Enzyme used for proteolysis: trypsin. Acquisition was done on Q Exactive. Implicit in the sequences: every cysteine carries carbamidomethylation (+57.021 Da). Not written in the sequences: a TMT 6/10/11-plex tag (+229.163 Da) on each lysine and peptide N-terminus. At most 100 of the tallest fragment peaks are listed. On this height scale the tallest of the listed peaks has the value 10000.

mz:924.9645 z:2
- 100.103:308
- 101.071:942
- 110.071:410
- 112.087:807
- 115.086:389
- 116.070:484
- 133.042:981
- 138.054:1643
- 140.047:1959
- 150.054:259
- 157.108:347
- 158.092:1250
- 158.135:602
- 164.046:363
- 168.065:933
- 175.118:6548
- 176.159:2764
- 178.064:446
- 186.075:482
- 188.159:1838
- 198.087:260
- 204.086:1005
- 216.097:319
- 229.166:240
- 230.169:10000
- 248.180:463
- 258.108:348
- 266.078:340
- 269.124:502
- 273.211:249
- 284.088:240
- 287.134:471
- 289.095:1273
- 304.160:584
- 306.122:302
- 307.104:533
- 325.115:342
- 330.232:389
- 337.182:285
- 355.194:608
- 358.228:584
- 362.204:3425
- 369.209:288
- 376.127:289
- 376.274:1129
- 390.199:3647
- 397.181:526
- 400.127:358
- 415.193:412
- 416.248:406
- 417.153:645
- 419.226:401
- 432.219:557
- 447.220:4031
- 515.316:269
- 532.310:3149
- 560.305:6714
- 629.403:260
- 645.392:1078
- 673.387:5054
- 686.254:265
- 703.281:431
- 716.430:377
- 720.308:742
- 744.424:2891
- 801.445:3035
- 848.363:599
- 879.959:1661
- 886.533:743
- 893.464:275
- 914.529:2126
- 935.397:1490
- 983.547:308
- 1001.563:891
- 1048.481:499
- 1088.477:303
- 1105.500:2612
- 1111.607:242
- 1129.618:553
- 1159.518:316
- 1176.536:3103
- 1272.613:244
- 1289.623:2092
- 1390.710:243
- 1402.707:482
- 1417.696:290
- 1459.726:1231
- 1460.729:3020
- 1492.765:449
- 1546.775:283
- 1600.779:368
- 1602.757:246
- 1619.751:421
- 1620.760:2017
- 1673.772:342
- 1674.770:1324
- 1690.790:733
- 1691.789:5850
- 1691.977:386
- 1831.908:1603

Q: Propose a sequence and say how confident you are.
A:
#1 CGLLAGLSQCQQER | high, 99%

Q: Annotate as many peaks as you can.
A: 175.118 -> y(1) | 304.160 -> y(2) | 432.219 -> y(3) | 720.308 -> y(5) | 848.363 -> y(6) | 935.397 -> y(7) | 1048.481 -> y(8) | 1105.500 -> y(9) | 1176.536 -> y(10) | 1289.623 -> y(11) | 1402.707 -> y(12) | 1459.726 -> y(13) | 390.199 -> b(1) | 447.220 -> b(2) | 560.305 -> b(3) | 673.387 -> b(4) | 744.424 -> b(5) | 801.445 -> b(6) | 914.529 -> b(7) | 1001.563 -> b(8) | 1129.618 -> b(9) | 1417.696 -> b(11) | 157.108 -> y(1)-18 | 158.092 -> y(1)-17 | 287.134 -> y(2)-17 | 415.193 -> y(3)-17 | 703.281 -> y(5)-17 | 1088.477 -> y(9)-17 | 1159.518 -> y(10)-17 | 983.547 -> b(8)-18 | 1111.607 -> b(9)-18 | 1272.613 -> b(10)-17 | 362.204 -> a(1) | 419.226 -> a(2) | 532.310 -> a(3) | 645.392 -> a(4) | 716.430 -> a(5) | 886.533 -> a(7) | 198.087 -> internal SQ-18 | 216.097 -> internal SQ | 258.108 -> internal QE | 289.095 -> internal QC | 376.127 -> internal SQC | 417.153 -> internal QCQ | 101.071 -> imm Q | 112.087 -> imm R-17 | 133.042 -> imm C(cam) | 230.169 -> cleaved tag